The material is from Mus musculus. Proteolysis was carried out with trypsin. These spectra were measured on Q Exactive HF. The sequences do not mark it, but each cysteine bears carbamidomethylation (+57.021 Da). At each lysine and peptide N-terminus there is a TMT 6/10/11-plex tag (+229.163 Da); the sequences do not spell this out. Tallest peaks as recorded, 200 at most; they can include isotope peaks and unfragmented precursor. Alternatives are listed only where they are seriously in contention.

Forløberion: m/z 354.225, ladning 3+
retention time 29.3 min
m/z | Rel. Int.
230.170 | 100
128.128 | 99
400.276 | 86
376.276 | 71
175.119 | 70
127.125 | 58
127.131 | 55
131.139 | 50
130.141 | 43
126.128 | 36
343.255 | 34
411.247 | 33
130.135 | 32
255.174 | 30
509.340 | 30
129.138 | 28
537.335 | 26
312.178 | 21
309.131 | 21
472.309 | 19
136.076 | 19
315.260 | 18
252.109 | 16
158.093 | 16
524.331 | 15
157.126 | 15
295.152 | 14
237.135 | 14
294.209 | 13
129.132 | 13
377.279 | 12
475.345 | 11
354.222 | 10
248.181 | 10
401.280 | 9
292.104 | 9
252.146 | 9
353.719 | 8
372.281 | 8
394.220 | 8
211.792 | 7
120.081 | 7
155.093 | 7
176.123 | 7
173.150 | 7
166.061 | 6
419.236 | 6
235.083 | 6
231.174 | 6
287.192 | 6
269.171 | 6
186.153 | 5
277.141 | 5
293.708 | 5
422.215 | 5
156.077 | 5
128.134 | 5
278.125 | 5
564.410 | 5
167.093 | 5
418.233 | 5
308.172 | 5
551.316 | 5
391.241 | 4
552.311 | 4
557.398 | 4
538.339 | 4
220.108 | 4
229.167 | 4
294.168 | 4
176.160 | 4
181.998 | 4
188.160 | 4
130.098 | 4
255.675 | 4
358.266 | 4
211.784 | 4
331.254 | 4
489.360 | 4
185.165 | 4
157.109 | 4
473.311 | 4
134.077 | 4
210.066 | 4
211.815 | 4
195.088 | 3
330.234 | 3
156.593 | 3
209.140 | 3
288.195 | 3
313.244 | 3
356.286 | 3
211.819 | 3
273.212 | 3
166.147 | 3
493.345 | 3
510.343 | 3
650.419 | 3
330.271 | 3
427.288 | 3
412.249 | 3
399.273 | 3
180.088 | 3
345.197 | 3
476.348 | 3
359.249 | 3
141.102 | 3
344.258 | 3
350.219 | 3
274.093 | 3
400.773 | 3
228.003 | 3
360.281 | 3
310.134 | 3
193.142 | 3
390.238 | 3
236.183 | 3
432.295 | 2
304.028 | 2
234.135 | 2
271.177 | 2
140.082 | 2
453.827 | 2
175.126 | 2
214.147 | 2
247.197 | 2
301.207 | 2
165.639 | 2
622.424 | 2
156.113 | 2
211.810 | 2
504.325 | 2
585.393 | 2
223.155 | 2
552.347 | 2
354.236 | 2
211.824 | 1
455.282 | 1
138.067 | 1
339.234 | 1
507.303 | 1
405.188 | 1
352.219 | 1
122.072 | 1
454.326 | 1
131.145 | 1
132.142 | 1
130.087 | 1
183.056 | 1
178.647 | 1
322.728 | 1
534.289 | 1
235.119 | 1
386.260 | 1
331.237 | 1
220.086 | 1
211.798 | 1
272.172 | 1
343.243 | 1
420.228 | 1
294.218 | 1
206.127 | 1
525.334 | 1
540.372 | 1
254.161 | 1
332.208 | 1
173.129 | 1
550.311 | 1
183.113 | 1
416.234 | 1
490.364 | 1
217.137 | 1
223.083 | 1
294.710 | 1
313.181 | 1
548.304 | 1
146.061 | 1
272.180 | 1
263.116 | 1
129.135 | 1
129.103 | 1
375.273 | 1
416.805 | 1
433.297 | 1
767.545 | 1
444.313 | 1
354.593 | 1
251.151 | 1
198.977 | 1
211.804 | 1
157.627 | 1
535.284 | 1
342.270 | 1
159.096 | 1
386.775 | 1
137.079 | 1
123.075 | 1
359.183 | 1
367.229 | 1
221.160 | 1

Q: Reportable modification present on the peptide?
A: Modifications to report: none.

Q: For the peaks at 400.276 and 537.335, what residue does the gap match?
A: A gap of 137.059 fits histidine (H), residue mass 137.059.

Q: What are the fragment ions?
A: y1 = 175.12, y2 = 312.18, y2^2 = 156.59, y3 = 411.25, y3^2 = 206.13, y4 = 524.33, b1 = 343.26, b2 = 400.28, b3 = 537.34, b3^2 = 269.17, b4 = 650.42, y1-18 = 157.11, y1-17 = 158.09, y2-18 = 294.17, y2-17 = 295.15, y3-17 = 394.22, y4-17 = 507.30, a1 = 315.26, a2 = 372.28, a3 = 509.34, a4 = 622.42, p^3 = 354.22, internal GHL = 308.17, internal HLV = 350.22, whole tag = 230.17, reporter ion = 126.13, reporter ion = 127.13, reporter ion = 127.13, reporter ion = 128.13, reporter ion = 128.13, reporter ion = 129.13, reporter ion = 129.14, reporter ion = 129.14, reporter ion = 130.14, reporter ion = 130.14, reporter ion = 131.14, reporter ion = 131.15, reporter ion isotope = 132.14, y1-17 isotope = 159.10, y1 isotope = 176.12, whole tag isotope = 231.17, y2 isotope = 313.18, b1 isotope = 344.26, b2 isotope = 401.28, y3 isotope = 412.25, a3 isotope = 510.34, y4 isotope = 525.33, b3 isotope = 538.34

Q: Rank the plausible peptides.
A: LGHLVHR
Chance of being right: 0.99

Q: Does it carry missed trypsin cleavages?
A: No missed sites.

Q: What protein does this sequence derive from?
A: Large ribosomal subunit protein eL8 (Rpl7a, P12970), residues 190 to 196.